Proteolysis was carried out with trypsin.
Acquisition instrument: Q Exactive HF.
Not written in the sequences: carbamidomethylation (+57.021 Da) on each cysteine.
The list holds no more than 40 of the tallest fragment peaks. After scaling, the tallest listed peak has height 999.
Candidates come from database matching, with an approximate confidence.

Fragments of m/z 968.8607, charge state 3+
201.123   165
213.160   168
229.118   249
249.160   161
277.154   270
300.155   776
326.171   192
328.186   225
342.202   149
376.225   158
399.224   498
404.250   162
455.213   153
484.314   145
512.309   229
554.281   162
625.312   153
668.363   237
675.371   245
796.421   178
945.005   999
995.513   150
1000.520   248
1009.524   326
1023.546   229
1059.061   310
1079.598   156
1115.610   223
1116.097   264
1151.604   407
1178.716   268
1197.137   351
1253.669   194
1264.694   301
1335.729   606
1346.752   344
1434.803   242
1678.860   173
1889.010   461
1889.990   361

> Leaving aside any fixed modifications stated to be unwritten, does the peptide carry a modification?
No modifications to list.

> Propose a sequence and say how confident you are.
* GIEVLYLVEPIDEVAIQNLQTYKEK | secure, 99%

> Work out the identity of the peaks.
int EV-CO = 201.123, int VL = 213.160, int EV = 229.118, int LY-CO = 249.160, int LY = 277.154, b3+ = 300.155, y5-NH3++ = 326.171, int IEV = 342.202, int VLY = 376.225, b4+ = 399.224, y3+ = 404.250, int EPID = 455.213, a5+ = 484.314, b5+ = 512.309, int PIDEV = 554.281, y5+ = 668.363, b6+ = 675.371, y6+ = 796.421, y16++ = 945.005, y17-H2O++ = 1000.520, y17++ = 1009.524, y8+ = 1023.546, y18++ = 1059.061, y19++ = 1115.610, y9+ = 1151.604, y20++ = 1197.137, y21++ = 1253.669, y10+ = 1264.694, y11+ = 1335.729, y12+ = 1434.803, y14+ = 1678.860, y16+ = 1889.010

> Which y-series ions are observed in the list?
y3, y5, y6, y8, y9, y10, y11, y12, y14, y16, y17, y18, y19, y20 and y21.

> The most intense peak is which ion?
The signal at m/z 945.005 is annotated y16++: the last 16 residues (PIDEVAIQNLQTYKEK), charge 2+.